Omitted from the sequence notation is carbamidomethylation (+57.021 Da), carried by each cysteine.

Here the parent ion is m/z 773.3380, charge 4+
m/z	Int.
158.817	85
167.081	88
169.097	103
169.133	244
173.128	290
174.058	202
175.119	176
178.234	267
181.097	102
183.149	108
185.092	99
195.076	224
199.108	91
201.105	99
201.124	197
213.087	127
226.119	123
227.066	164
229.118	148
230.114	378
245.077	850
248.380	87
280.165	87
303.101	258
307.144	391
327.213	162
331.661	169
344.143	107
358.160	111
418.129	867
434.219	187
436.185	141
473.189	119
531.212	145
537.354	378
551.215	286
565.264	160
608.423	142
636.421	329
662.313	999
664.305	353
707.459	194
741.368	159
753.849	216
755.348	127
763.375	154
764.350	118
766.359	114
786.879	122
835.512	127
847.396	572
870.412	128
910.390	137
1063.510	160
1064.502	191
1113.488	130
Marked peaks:
* 175.119 = y1
* 434.219 = y4
* 565.264 = y5
* 662.313 = y6
* 331.661 = y6++
* 847.396 = y8
* 327.213 = b3
* 537.354 = b5
* 636.421 = b6
* 707.459 = b7
* 835.512 = b8
* 1113.488 = b19-H2O++
* 608.423 = a6
Peptide matches:
- GRIPIVAQNS(+79.97)EEES(+79.97)PLS(+79.97)PVGQPMGMAR: moderate, 80%
Precursor neutral mass: 3089.323 Da

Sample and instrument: Source organism: Mus musculus. Conditions of this sample: strain: C57; material: sensorimotor cortex homogenate; treatment: monomeric alpha-synuclein (control); time: 3 months post-injection; extract: phosphopeptide enrichment (PolyMAC). Proteins were proteolysed with trypsin. The instrument in this experiment was Orbitrap Fusion Lumos; ions were fragmented by HCD.